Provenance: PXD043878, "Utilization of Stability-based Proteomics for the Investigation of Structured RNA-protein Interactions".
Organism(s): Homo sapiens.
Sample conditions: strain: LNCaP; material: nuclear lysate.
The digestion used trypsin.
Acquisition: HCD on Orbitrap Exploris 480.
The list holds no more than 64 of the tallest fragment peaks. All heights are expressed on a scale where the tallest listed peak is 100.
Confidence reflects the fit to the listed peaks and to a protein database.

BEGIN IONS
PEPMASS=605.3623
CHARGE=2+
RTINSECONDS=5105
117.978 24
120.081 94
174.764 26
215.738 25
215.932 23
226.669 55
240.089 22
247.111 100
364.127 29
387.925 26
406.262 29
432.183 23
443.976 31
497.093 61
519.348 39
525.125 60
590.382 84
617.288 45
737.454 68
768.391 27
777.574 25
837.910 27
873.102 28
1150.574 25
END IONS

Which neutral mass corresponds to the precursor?
Mass (neutral) 1208.710 Da, computed as (m/z − 1.00728) × 2.

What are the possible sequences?
(tmtpro)-TIAFLLPM [confident, 98%]

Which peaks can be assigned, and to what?
| m/z | ion |
|---|---|
| 247.111 | y2 |
| 120.081 | immonium F |
| 590.382 | b3 |
| 737.454 | b4 |
| 519.348 | b2 |
| 406.262 | b1 |

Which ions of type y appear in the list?
y2.